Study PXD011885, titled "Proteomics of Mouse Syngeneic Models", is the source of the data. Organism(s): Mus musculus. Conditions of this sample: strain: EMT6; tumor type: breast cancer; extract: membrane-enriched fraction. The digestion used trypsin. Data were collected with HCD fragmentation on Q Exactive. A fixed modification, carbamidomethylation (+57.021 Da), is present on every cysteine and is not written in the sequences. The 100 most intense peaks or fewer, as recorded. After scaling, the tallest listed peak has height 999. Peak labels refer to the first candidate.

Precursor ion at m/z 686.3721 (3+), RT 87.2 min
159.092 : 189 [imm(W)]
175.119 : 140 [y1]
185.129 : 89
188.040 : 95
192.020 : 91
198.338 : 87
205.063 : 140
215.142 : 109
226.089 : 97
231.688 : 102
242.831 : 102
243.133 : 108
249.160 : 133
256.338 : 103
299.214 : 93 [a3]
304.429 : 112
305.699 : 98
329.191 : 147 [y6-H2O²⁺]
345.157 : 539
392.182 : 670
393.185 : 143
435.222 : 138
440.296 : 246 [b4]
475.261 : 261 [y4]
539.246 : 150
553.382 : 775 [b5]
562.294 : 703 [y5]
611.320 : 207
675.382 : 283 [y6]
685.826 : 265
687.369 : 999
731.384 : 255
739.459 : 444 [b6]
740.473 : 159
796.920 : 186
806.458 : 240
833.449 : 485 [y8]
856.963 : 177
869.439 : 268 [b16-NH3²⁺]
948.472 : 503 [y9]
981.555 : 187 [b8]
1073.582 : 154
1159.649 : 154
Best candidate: RGLLLWNQQDGTLSATQR
P(correct): 99%
Modifications: none
Elemental formula: C88H145N29O28
Calculated mass: 2056.0814 Da
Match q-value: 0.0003
Species: Mus musculus